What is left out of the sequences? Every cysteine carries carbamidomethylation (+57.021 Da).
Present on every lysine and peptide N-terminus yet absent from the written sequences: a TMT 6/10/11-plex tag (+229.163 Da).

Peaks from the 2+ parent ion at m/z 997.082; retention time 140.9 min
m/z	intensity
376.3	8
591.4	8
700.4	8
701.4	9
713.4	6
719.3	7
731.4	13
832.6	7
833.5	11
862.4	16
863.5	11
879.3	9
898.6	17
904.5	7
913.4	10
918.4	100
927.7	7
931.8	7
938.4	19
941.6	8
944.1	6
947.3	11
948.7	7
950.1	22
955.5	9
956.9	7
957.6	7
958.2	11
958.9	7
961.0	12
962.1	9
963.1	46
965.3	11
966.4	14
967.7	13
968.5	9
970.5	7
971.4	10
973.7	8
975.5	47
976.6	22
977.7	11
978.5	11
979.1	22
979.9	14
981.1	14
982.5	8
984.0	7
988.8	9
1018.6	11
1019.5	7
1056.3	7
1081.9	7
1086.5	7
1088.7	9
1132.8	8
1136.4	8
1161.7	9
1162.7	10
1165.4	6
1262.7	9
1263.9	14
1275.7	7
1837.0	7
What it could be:
#1 LTSTVMLWLQTNK (almost certain, 99%)
Modified residues: only the fixed ones | Elemental formula: C85[13C]8H155N19[15N]2O24S | Monoisotopic mass: 1992.1484 Da | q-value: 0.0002 | Measured neutral mass: 1992.149 Da | Residues the ladder does not order: L1-V5, T11-N12
Peak labels:
y1	376.3
y3	591.4
y4-H2O	701.4
b5-H2O	713.4
y4	719.3
b5	731.4
y5	832.6
b6	862.4
b6 13C	863.5
b7-H2O	957.6
b7	975.5
b7 13C	976.6
y6	1018.6
y6 13C	1019.5
b8	1161.7
y8	1262.7

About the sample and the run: Species: Homo sapiens. Recorded for this sample: material: cells; health: high grade serous ovarian cancer; extract: acetyl-lysine peptide enrichment (acetylome); multiplexed conditions: cell line pairs (platinum-sensitive and resistant), carboplatin 8 h, 24 h or vehicle, plus bridge channel. The peptides result from digestion with trypsin. Instrument: Orbitrap Fusion (fragmentation by CID). Fragment m/z values are accurate only to about 0.5.